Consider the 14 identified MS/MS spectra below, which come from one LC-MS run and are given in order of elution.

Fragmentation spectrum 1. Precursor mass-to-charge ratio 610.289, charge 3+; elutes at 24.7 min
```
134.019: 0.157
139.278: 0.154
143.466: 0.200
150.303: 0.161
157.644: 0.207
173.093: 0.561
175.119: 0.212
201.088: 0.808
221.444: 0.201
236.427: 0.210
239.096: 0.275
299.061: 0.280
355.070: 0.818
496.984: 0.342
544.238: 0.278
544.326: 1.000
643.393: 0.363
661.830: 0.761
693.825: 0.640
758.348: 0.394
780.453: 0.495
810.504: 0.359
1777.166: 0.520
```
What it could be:
- AEIEGEM(ox)GDTHVGLQAR (confidence 0.90)
Chemical formula: C74H121N23O29S
Calculated mass: 1827.8421 Da
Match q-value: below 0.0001
Labelled peaks: 544.326 y5, 201.088 b2, 661.830 y13-64^2+, 693.825 y13^2+, 173.093 a2, 780.453 y7, 758.348 y14^2+, 643.393 y6, 175.119 y1

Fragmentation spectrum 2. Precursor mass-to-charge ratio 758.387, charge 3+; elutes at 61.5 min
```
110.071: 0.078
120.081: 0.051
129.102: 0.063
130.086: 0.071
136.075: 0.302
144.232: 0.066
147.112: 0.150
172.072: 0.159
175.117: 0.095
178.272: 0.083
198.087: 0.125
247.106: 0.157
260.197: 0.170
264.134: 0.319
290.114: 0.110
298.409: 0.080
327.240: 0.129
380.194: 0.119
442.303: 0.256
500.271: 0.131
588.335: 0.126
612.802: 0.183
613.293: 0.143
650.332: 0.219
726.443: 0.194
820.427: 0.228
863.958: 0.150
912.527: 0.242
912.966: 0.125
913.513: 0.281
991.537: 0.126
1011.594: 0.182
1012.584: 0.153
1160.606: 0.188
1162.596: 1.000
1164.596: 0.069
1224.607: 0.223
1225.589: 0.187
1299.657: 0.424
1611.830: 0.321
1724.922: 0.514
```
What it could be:
- GNYDVLVNVHGGGFTGQAQAIR (confidence 0.90)
Chemical formula: C99H153N31O31
Calculated mass: 2272.1349 Da
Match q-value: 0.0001
Labelled peaks: 1162.596 y12, 1724.922 y17, 1299.657 y13, 1611.830 y16, 136.075 immonium Y, 650.332 y13^2+, 1225.589 b12, 172.072 b2, 613.293 b12^2+, 991.537 y9, 175.117 y1, 110.071 immonium H, 120.081 immonium F

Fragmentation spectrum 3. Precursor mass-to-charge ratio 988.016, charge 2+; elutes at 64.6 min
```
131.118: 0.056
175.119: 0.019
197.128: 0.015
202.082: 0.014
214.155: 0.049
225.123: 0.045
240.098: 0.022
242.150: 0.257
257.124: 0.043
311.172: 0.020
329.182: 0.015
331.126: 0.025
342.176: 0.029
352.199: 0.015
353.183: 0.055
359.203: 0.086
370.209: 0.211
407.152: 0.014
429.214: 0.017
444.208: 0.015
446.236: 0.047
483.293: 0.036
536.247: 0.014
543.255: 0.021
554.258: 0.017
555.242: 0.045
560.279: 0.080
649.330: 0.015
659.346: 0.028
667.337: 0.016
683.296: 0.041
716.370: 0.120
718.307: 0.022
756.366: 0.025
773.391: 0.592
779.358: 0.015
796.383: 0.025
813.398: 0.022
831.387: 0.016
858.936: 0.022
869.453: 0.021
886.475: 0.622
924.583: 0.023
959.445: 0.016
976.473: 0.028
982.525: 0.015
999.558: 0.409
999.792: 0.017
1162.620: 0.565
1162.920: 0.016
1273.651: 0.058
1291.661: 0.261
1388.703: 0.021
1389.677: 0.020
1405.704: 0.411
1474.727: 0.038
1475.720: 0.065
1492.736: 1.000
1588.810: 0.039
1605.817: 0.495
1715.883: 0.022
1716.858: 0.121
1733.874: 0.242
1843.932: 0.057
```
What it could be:
- LQQLSNEYILGGVNSPSR (confidence 0.99)
Chemical formula: C85H139N25O29
Calculated mass: 1974.0171 Da
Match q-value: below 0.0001
Labelled peaks: 1492.736 y14, 886.475 y9, 773.391 y8, 1162.620 y11, 1605.817 y15, 1405.704 y13, 999.558 y10, 1291.661 y12, 242.150 b2, 1733.874 y16, 370.209 b3, 1716.858 y16-17, 716.370 y7, 359.203 y3, 560.279 y5, 1475.720 y14-17, 1273.651 y12-18, 1843.932 y17-18, 353.183 b3-17, 214.155 a2, 446.236 y4, 225.123 b2-17, 257.124 internal QQ, 1474.727 y14-18, 483.293 b4, 342.176 y3-17, 976.473 b8, 659.346 y6, 331.126 internal SNE, 756.366 y8-17, 796.383 b7-17, 1715.883 y16-18, 858.936 y16-17^2+, 543.255 y5-17, 869.453 y9-17, 311.172 internal QLS-18, 175.119 y1, 667.337 b6-17, 959.445 b8-17, 329.182 internal QLS, 982.525 y10-17, 444.208 internal LSNE, 352.199 b3-18, 202.082 internal SN

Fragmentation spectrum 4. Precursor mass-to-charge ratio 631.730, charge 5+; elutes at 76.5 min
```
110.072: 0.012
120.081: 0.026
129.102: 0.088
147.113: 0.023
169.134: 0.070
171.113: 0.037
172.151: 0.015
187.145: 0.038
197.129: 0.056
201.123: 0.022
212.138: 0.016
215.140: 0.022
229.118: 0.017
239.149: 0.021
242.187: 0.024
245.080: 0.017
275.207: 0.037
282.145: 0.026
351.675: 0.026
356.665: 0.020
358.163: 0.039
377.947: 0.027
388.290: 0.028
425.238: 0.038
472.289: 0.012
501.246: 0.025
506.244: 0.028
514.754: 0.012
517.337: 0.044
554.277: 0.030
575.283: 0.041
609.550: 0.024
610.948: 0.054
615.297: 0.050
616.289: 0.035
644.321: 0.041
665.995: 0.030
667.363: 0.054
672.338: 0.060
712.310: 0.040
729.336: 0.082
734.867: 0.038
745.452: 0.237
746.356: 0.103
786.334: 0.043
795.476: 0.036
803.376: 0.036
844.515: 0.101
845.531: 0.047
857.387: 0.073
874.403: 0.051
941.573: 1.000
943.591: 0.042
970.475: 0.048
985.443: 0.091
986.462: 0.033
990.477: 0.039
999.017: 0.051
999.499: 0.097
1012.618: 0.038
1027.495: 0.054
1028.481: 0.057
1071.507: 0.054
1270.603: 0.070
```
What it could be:
- KQFNNNPTTIAGFHLDTDQAPVLDELKK (confidence 0.90)
Chemical formula: C140H220N38O45
Calculated mass: 3153.6095 Da
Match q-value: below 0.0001
Labelled peaks: 941.573 y8, 745.452 y6, 746.356 b6, 844.515 y7, 129.102 y1-18, 729.336 b6-17, 169.134 internal PV-28, 672.338 b18^3+, 1028.481 b9-17, 197.129 internal PV, 667.363 internal PVLDEL, 1027.495 b9-18, 999.017 y18^2+, 615.297 b5-17, 517.337 y4, 358.163 internal LDE, 425.238 internal PVLD, 1012.618 y9, 187.145 internal TI-28, 275.207 y2, 388.290 y3, 120.081 b2-18^2+, 501.246 b4-17, 242.187 internal LK, 147.113 y1, 215.140 internal TI, 201.123 internal LD-28, 239.149 b2-18, 229.118 internal LD, 110.072 immonium H

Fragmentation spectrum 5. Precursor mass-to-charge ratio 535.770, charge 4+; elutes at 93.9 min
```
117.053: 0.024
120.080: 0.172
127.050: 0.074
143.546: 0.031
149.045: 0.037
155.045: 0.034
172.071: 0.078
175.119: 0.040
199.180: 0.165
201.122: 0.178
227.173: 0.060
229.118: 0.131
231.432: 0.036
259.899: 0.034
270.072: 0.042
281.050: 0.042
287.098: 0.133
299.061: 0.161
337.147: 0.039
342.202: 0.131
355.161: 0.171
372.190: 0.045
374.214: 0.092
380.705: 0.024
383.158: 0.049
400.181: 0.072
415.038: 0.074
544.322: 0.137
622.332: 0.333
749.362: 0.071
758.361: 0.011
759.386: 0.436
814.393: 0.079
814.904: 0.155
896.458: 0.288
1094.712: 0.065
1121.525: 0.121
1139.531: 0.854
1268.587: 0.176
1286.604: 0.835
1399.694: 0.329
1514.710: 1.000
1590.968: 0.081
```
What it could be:
- GNDILIDLFGADHHGYINR (confidence 0.99)
Chemical formula: C95H142N28O29
Calculated mass: 2139.0498 Da
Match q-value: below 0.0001
Labelled peaks: 1514.710 y13, 1139.531 y10, 1286.604 y11, 759.386 y6, 622.332 y5, 1399.694 y12, 896.458 y7, 201.122 internal DI-28, 1268.587 y11-18, 120.080 immonium F, 199.180 internal IL-28, 287.098 b3, 229.118 internal DI, 342.202 internal DIL, 1121.525 y10-18, 814.393 y14^2+, 172.071 b2, 400.181 b4, 227.173 internal IL, 383.158 b4-17, 270.072 b3-17, 175.119 y1, 155.045 b2-17

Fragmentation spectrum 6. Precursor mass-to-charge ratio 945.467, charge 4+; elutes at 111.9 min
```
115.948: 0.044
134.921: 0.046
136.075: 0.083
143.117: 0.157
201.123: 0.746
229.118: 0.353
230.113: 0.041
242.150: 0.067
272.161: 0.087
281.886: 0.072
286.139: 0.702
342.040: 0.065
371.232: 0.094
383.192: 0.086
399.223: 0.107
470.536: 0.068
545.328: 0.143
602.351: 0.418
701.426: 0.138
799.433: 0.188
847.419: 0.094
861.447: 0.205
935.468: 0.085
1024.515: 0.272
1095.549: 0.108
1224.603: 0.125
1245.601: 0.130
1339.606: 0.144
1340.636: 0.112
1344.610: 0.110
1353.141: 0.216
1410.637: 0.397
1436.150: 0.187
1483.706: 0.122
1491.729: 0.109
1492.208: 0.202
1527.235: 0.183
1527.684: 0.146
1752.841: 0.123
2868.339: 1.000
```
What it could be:
- DLGIQTVAIYSEGDKDALHTQIADEAYC(cam)VGPTLSK (confidence 0.90)
Chemical formula: C164H260N42O58S
Calculated mass: 3777.8407 Da
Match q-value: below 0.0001
Labelled peaks: 2868.339 y26, 201.123 a2, 286.139 b3, 602.351 y6, 1410.637 y13, 229.118 b2, 1024.515 y9, 1353.141 y25^2+, 861.447 y8, 1339.606 y12, 545.328 y5, 701.426 y7, 1224.603 y11, 1752.841 y16, 1344.610 y25-17^2+, 1095.549 y10, 399.223 b4, 272.161 internal TVA, 136.075 immonium Y, 242.150 internal IQ, 230.113 internal QT

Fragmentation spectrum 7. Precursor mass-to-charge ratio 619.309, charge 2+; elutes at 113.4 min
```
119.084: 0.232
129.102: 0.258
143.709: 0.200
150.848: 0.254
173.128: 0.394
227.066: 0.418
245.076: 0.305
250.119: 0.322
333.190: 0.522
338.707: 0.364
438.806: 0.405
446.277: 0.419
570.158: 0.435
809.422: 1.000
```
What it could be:
- EDALDFTLWK (confidence 0.90)
Chemical formula: C58H84N12O18
Calculated mass: 1236.6027 Da
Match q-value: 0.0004
Labelled peaks: 809.422 y6, 333.190 y2, 446.277 y3, 227.066 b2-18, 245.076 b2, 129.102 y1-18

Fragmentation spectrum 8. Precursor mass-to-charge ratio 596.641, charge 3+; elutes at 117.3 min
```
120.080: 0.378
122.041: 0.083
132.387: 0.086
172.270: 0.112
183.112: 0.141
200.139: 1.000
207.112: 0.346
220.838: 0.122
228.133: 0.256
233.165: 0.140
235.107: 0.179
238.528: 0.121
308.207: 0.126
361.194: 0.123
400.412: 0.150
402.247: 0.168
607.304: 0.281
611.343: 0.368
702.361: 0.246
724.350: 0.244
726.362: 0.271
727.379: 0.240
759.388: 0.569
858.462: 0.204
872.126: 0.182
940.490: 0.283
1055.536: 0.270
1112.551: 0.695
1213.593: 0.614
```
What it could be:
- NLISFTGDTLDHLWR (confidence 0.99)
Chemical formula: C81H122N22O24
Calculated mass: 1786.9002 Da
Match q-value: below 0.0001
Labelled peaks: 200.139 a2, 1112.551 y9, 1213.593 y10, 120.080 immonium F, 611.343 y4, 207.112 internal SF-28, 940.490 y7, 607.304 y10^2+, 726.362 y5, 1055.536 y8, 228.133 b2, 724.350 y12^2+, 235.107 internal SF, 361.194 y2

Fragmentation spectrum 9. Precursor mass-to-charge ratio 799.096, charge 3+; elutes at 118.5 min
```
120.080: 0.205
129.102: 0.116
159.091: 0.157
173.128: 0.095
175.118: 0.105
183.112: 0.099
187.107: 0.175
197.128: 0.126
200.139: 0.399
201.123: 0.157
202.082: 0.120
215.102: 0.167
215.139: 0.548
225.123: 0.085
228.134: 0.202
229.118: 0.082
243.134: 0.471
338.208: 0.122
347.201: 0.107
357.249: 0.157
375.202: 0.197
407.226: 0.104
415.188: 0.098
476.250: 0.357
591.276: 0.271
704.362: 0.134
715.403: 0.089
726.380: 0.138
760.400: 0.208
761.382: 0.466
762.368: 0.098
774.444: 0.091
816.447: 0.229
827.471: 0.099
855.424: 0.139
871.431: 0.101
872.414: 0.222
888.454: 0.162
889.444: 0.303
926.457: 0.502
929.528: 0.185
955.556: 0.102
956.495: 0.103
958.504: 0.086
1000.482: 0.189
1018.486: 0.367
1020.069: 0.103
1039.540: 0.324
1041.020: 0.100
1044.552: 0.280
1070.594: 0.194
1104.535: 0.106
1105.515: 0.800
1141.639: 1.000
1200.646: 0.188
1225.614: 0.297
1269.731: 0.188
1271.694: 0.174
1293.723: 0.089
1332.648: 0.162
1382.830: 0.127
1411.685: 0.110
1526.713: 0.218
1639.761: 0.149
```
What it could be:
- GGSVSPVELANIAGVDITTEQPLK (confidence 0.90)
Chemical formula: C104H175N27O37
Calculated mass: 2394.2642 Da
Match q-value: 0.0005
Labelled peaks: 1039.540 y20-17^2+, 1044.552 y9, 816.447 y7, 1200.646 y11, 929.528 y8, 1271.694 y12, 357.249 y3, 202.082 b3, 129.102 y1-18, 715.403 y6
Apparently also in the isolation window: NLFTGWEDVNLSEQGIDEATR (3+, m/z 798.71): 175.118 y1, 228.134 b2, 347.201 y3, 375.202 b3, 476.250 b4, 591.276 y5, 761.382 y7, 1018.486 y9, 1105.515 y10

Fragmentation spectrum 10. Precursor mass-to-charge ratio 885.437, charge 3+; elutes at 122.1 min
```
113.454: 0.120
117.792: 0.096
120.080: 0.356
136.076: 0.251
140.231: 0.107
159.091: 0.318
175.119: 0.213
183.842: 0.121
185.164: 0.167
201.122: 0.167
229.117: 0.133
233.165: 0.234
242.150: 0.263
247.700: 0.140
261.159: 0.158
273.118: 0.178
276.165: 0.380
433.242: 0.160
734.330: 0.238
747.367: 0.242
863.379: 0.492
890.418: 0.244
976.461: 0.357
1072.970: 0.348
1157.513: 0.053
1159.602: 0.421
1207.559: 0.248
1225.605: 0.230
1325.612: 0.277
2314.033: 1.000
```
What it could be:
- FIIDTLNNSAIQSNFIEVDEDTR (confidence 0.90)
Chemical formula: C115H180N30O42
Calculated mass: 2653.2871 Da
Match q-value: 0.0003
Labelled peaks: 863.379 y7, 276.165 y2, 976.461 y8, 120.080 immonium F, 734.330 y6, 233.165 a2, 175.119 y1, 273.118 internal NSA, 261.159 b2

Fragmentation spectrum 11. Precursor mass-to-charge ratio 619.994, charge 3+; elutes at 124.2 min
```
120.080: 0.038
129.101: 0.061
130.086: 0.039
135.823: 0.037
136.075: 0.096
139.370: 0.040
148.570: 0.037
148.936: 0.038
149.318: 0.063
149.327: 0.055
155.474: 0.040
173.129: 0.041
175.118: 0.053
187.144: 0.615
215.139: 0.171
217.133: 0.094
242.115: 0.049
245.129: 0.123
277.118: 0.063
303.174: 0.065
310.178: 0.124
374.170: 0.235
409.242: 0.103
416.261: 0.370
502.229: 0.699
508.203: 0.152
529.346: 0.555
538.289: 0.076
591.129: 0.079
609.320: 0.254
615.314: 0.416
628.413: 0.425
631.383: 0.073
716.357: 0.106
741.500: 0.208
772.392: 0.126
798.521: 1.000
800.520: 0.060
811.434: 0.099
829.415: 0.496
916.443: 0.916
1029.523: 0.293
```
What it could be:
- TLPFEQILSGYAEVYK (confidence 0.99)
Chemical formula: C88H132N18O26
Calculated mass: 1856.9560 Da
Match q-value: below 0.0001
Labelled peaks: 916.443 y8, 502.229 internal PFEQ, 187.144 a2, 829.415 y7, 615.314 internal PFEQI, 1029.523 y9, 609.320 y5, 215.139 b2, 772.392 y6, 310.178 y2, 245.129 internal PF, 716.357 b6, 409.242 y3, 811.434 b7-18, 136.075 immonium Y, 217.133 internal PF-28, 538.289 y4, 277.118 internal FE, 129.101 y1-18, 130.086 y1-17, 120.080 immonium F
Apparently also in the isolation window: ASTNATADLTIGLVLAVAR (3+, m/z 619.69): 175.118 y1, 374.170 b4, 416.261 y4, 529.346 y5, 628.413 y6, 741.500 y7, 798.521 y8

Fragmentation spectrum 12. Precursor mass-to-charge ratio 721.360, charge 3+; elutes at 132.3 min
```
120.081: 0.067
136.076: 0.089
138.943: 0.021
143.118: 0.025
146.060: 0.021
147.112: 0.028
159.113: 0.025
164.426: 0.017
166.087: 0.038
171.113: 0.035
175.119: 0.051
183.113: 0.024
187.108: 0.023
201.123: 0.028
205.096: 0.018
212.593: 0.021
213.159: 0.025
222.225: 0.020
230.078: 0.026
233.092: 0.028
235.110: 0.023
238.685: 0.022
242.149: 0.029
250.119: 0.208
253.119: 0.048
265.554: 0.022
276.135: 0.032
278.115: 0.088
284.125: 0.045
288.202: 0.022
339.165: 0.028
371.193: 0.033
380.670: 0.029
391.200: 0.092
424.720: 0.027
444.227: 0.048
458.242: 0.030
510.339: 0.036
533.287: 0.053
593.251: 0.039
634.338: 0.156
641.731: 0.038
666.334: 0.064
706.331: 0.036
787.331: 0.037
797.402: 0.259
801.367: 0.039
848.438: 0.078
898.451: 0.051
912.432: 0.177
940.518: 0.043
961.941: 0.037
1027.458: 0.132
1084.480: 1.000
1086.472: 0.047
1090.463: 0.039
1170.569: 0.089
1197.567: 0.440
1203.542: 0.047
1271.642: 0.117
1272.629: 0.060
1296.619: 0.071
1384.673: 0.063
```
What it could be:
- NYIFGALSVLGDDYTNMLR (confidence 0.99)
Chemical formula: C97H148N24O30S
Calculated mass: 2161.0514 Da
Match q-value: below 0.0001
Labelled peaks: 1084.480 y9, 1197.567 y10, 797.402 y6, 250.119 a2, 912.432 y7, 634.338 y5, 1027.458 y8, 391.200 b3, 136.076 immonium Y, 278.115 b2, 848.438 b8-18, 1296.619 y11, 120.081 immonium F, 666.334 b6, 533.287 y4, 175.119 y1, 171.113 internal LG, 276.135 internal FGA, 242.149 internal GAL, 201.123 internal LS, 159.113 internal SV-28, 213.159 internal VL, 143.118 internal LG-28, 183.113 internal LS-18, 187.108 internal SV, 288.202 y2, 205.096 internal FG

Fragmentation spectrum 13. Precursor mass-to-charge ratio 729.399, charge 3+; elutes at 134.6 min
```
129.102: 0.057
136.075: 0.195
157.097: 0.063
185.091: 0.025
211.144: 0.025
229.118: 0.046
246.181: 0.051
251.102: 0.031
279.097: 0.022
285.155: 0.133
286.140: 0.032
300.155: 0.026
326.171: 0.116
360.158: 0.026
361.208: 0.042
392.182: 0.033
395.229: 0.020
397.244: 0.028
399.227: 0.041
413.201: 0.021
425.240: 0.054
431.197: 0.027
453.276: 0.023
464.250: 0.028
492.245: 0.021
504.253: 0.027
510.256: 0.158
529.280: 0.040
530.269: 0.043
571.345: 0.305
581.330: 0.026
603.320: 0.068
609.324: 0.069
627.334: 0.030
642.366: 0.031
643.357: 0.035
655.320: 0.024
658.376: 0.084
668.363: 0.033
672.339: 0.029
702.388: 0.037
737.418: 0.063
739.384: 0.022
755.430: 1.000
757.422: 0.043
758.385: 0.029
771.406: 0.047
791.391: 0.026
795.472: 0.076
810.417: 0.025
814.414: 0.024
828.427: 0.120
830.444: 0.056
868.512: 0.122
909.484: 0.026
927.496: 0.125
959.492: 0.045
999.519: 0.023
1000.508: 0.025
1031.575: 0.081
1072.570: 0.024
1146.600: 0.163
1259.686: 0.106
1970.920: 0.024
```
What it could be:
- GVQLMLDAVIDYLPSPLDVK (confidence 0.90)
Chemical formula: C100H164N22O30S
Calculated mass: 2185.1704 Da
Labelled peaks: 755.430 y7, 571.345 y5, 136.075 immonium Y, 1146.600 y10, 510.256 internal PSPLD, 285.155 b3, 927.496 b9, 868.512 y8, 828.427 b8, 326.171 internal PLD, 1259.686 y11, 658.376 y6, 1031.575 y9, 609.324 internal PSPLDV, 157.097 b2, 737.418 y7-18, 129.102 a2, 425.240 internal PLDV, 246.181 y2, 229.118 internal LD, 361.208 y3, 529.280 b5, 392.182 internal IDY, 286.140 internal DAV, 251.102 internal DY-28, 642.366 b6, 431.197 internal MLDA, 300.155 internal LDA, 909.484 b9-18, 360.158 internal MLD, 185.091 internal PS, 810.417 b8-18, 211.144 internal LP, 279.097 internal DY, 739.384 b7-18, 413.201 internal SPLD, 395.229 internal LPSP

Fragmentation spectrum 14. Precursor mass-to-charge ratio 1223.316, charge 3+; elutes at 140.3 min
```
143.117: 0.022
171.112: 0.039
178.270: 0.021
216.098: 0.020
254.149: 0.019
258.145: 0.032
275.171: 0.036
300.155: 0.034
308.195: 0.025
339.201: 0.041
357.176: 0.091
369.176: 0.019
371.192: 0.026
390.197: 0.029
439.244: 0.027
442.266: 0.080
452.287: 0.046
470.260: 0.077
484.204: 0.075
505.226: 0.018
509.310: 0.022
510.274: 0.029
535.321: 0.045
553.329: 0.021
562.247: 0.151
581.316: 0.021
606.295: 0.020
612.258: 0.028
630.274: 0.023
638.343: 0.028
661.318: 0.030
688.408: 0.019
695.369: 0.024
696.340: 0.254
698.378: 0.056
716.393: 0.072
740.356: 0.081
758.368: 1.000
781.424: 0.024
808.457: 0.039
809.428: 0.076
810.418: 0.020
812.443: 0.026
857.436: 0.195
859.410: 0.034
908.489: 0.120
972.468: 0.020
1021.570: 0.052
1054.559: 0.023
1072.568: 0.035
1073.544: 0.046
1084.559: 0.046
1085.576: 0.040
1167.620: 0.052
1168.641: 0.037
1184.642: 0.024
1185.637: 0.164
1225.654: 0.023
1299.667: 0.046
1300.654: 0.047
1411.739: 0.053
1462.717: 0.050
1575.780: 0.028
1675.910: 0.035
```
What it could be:
- AVEGIPAGLLTYPPLMAADIVLYNTNIVPVGDDQK (confidence 0.99)
Chemical formula: C167H267N39O51S
Calculated mass: 3666.9219 Da
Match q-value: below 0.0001
Labelled peaks: 758.368 y7, 857.436 y8, 1185.637 b12, 562.247 y5, 357.176 b4, 740.356 y7-18, 442.266 a5, 470.260 b5, 484.204 internal PVGDD, 1167.620 b12-18, 1462.717 y13, 452.287 internal PAGLL, 1299.667 y12, 1084.559 y10, 339.201 internal GIPA, 171.112 b2, 808.457 b9, 275.171 y2, 1675.910 y32-18^2+, 300.155 b3, 258.145 y2-17, 661.318 y6, 390.197 y3, 510.274 internal PPLMA, 638.343 b7, 612.258 internal PVGDDQ, 1575.780 y14, 371.192 internal AADI, 308.195 internal PPL, 695.369 b8, 143.117 a2, 553.329 internal PAGLLT, 216.098 internal NT, 254.149 internal PVG, 369.176 internal PVGD, 505.226 y4

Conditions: Species sampled: Staphylococcus aureus. Cleavage enzyme: trypsin. The data come from Orbitrap Fusion Lumos.